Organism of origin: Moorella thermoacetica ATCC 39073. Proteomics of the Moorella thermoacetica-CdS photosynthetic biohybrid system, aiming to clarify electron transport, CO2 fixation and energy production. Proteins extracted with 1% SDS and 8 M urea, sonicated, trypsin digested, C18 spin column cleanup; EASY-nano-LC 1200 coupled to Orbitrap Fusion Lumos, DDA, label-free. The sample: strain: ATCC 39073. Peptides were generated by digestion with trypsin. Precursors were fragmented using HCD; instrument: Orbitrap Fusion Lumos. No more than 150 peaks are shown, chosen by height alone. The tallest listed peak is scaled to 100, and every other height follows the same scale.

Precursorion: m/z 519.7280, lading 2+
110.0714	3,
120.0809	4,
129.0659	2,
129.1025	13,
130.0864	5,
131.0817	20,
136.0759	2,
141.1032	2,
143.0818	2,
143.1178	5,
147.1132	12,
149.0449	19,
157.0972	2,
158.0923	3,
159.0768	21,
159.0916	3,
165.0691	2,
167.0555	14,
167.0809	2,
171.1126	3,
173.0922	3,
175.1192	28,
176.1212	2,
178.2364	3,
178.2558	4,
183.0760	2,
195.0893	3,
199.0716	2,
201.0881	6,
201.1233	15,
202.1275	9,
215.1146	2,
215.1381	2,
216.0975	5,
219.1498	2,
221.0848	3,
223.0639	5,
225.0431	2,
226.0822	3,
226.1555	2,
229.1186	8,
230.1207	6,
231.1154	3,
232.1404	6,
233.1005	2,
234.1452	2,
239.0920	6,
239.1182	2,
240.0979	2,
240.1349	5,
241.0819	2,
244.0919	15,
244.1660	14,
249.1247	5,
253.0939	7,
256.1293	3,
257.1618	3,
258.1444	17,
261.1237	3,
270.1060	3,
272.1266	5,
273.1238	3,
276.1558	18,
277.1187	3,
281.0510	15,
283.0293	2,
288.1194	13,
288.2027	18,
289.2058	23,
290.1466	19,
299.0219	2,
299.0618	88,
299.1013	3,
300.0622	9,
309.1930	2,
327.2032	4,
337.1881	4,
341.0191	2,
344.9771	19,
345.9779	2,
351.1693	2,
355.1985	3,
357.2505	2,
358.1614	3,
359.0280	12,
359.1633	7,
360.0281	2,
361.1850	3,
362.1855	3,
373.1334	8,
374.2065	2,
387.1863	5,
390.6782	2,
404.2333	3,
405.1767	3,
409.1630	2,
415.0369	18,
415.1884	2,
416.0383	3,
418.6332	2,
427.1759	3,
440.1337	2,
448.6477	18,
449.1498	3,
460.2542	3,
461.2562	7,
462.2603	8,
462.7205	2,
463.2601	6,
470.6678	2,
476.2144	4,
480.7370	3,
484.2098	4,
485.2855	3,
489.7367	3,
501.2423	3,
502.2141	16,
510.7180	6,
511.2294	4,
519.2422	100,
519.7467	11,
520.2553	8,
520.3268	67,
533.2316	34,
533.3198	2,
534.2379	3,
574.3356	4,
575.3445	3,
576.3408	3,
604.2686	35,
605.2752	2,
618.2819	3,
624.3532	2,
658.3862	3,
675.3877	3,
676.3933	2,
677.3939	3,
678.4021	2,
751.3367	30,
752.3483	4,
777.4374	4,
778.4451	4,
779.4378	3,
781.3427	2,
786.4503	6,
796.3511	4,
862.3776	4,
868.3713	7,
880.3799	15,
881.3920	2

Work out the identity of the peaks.
604.2686,y6
533.2316,y5
751.3367,y7
175.1192,y1
159.0768,b2
131.0817,a2
290.1466,y2
880.3799,y8
244.0919,internal-GAD
288.1194,b3
510.7180,parent-H2O²⁺
862.3776,y8-H2O
476.2144,y4
120.0809,imm F
405.1767,y3
158.0923,y1-NH3
534.2379,y5 M+1
270.1060,b3-H2O
605.2752,y6 M+1
176.1212,y1 M+1

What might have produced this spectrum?
SAEFAGADDR
Match confidence: 99%
Next best: nothing close